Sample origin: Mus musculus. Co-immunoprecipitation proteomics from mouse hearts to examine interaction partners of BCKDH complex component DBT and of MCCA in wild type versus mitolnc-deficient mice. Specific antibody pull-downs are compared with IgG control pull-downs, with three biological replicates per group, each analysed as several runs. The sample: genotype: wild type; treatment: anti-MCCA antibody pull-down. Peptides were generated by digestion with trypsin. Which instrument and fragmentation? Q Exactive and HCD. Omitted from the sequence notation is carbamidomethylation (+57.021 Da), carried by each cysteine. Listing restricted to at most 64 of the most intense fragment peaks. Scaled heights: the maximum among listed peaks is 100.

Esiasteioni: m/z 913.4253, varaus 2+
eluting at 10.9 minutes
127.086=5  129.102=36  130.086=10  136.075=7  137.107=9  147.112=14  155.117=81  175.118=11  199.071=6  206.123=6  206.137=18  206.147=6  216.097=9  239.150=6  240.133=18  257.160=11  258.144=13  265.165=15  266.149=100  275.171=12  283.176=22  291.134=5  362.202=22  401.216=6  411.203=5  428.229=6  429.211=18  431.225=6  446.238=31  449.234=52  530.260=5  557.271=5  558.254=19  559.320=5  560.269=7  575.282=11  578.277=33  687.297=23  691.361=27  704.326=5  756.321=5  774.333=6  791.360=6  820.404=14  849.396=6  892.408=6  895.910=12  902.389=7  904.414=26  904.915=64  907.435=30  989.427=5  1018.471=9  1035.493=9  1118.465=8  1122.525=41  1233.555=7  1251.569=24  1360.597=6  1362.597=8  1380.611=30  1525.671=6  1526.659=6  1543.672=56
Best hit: unidentified